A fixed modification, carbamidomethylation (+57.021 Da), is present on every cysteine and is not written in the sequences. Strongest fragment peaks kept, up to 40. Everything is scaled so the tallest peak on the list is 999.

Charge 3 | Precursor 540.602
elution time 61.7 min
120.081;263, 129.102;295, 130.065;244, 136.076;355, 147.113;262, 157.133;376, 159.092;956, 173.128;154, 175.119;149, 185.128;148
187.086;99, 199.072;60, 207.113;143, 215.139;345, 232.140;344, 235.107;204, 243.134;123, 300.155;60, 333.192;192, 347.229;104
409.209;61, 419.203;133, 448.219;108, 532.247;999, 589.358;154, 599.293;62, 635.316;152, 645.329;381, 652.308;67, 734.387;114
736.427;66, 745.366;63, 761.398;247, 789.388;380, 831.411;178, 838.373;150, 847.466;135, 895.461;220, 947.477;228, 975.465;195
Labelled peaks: y1 = 175.12, y2 = 232.14, y5 = 532.25, y6 = 645.33, y7 = 831.41, b3 = 419.20, b7 = 789.39, b8 = 975.47, b5-H2O = 599.29, a7 = 761.40, a8 = 947.48, int(PTT) = 300.16, immonium F = 120.08, immonium W = 159.09
Likeliest peptide: FRDPTTAWLGQDGR (confidence 90%)
Mods: none | Bonds covered: 6 of 13 | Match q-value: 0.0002 | Protein: Beta-fructofuranosidase (A0A3Q7IMP2) | Protein positions: 733-746 | Taxon: Solanum lycopersicum

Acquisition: Sampled organism(s): Solanum lycopersicum. Sample conditions: strain: Micro-Tom; material: stamens from 10 mm floral buds. The peptides result from digestion with trypsin. Note that the instrument was Q Exactive.